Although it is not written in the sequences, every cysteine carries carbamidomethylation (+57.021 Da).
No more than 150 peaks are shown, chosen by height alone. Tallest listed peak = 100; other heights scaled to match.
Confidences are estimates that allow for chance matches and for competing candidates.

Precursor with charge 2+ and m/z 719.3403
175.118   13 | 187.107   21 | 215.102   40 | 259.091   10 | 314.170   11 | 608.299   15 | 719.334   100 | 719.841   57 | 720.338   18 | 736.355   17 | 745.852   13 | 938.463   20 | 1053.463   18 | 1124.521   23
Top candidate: DVVADTTQGSTSTR, 90%
PTMs: none
Intensity explained: 43%
Backbone bonds with an ion: 6 of 13
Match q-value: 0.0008
Assignments: 175.118 y1, 608.299 y6, 736.355 y7, 938.463 y9, 1124.521 y11, 215.102 b2, 314.170 b3, 187.107 a2

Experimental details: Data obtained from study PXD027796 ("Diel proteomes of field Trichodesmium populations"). Sample conditions: organism: Trichodesmium; material: colonies of mixed morphology; setting: open ocean surface, subtropical Atlantic; extract: SDS protein extract, tryptic digest. The digest was prepared with trypsin. The instrument was Q Exactive HF.